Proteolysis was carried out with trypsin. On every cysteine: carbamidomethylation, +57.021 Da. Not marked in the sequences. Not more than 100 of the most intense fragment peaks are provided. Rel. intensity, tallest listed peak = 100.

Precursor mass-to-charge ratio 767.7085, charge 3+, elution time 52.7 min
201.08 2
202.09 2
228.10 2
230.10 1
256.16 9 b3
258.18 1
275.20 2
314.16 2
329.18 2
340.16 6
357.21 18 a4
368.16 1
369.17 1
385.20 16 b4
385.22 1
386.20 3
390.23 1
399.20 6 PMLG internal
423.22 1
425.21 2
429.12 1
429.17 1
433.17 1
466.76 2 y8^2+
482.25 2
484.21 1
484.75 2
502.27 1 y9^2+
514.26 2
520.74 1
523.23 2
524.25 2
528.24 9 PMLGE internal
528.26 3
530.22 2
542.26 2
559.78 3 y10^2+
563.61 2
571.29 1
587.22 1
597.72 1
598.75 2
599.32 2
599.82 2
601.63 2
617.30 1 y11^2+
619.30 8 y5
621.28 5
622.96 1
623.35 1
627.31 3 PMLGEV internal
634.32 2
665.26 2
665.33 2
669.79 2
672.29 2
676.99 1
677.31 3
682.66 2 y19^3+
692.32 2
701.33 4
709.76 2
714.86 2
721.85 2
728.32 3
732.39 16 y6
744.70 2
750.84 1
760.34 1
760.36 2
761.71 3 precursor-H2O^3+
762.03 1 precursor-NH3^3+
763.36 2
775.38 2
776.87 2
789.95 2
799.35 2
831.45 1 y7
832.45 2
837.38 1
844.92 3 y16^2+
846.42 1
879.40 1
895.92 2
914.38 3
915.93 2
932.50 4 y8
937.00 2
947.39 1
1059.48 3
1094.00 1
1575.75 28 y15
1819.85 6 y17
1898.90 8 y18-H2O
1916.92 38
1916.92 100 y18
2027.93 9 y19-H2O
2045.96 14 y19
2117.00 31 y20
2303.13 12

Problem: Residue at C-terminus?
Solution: Lysine (K).

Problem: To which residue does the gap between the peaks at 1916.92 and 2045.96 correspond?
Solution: The gap equals 129.04 and corresponds to glutamate (E), which has a residue mass of 129.04.

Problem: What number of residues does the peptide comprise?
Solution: Residues: 22.

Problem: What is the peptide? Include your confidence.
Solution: AIAEPMLGEVGDDATVINDDKK [0.99]